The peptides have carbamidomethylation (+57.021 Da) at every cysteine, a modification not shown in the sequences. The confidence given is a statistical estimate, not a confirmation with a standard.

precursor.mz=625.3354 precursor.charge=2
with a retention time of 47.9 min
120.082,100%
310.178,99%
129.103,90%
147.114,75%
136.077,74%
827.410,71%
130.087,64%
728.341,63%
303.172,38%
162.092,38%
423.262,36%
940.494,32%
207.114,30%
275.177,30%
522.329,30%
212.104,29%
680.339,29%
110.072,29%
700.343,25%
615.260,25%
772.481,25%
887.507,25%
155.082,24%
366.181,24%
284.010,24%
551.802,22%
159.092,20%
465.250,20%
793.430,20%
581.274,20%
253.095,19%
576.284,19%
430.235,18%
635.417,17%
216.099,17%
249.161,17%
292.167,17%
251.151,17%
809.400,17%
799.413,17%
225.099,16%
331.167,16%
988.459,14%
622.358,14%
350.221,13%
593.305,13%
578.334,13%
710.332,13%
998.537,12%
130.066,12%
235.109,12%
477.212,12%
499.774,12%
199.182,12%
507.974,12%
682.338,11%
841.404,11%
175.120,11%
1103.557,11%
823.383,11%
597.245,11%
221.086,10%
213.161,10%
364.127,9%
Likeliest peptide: FSQDHLVIYK
How sure: firm
Mods: none; Calculated monoisotopic mass: 1248.6503 Da; Share of listed intensity explained: 70%; Protein: ADP-ribose pyrophosphatase, mitochondrial (NUDT9, Q9BW91); Organism: Homo sapiens; Precursor neutral mass: 1248.656 Da; Stretches of unproven order: none
Peak assignments: F immonium 120.082, y2 310.178, y1-18 129.103, y1 147.114, Y immonium 136.077, b7 827.410, y1-17 130.087, b6 728.341, y3 423.262, b8 940.494, a2 207.114, y4 522.329, H immonium 110.072, a6 700.343, b5 615.260, y6 772.481, y7 887.507, internal DHL 366.181, y9^2+ 551.802, internal DHLV 465.250, internal DH 253.095, y5 635.417, internal SQ 216.099, y2-18 292.167, internal HL 251.151, b7-18 809.400, a7 799.413, internal DH-28 225.099, internal HLV 350.221, b6-18 710.332, y8-17 998.537, b2 235.109, y8-17^2+ 499.774, b9 1103.557, b5-18 597.245, internal LV 213.161

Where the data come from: Derived from Homo sapiens. Fragmented using HCD.